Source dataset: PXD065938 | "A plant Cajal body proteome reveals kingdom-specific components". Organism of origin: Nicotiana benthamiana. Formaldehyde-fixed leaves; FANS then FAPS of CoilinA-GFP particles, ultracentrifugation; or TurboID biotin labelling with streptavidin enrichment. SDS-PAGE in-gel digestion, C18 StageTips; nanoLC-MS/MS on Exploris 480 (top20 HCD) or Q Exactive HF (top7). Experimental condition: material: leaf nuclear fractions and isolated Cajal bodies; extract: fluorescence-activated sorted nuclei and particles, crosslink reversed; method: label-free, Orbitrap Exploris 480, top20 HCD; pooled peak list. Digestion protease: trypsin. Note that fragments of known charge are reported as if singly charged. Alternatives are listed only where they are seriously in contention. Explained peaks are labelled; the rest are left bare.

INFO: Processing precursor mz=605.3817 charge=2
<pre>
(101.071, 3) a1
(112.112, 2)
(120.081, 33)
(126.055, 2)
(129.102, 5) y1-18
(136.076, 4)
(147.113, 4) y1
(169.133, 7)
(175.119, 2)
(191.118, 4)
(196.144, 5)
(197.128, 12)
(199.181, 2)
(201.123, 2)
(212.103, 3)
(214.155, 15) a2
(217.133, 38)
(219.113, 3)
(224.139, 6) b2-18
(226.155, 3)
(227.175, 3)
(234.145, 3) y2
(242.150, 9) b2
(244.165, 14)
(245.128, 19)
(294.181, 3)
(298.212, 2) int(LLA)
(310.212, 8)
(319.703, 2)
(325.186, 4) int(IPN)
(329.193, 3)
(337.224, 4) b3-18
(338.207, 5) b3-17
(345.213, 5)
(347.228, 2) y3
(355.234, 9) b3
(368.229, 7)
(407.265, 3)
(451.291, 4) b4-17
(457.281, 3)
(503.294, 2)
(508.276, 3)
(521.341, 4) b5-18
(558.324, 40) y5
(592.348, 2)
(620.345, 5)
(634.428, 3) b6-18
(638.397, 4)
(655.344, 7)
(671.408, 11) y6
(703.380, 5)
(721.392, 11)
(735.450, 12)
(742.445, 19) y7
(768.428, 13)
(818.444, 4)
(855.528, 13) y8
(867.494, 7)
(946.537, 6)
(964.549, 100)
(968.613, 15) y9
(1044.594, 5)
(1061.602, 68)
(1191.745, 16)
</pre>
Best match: QLLLAIPNLSK
Chance of being right: 99%
Modifications: none
Molecular formula: C56H100N14O15
Precursor error: -0.3 ppm
Matched intensity: 28%
Bond coverage: 8 of 10
Measured neutral mass: 1208.749 Da
Order not shown by the fragments: Q1-L2, P7-N8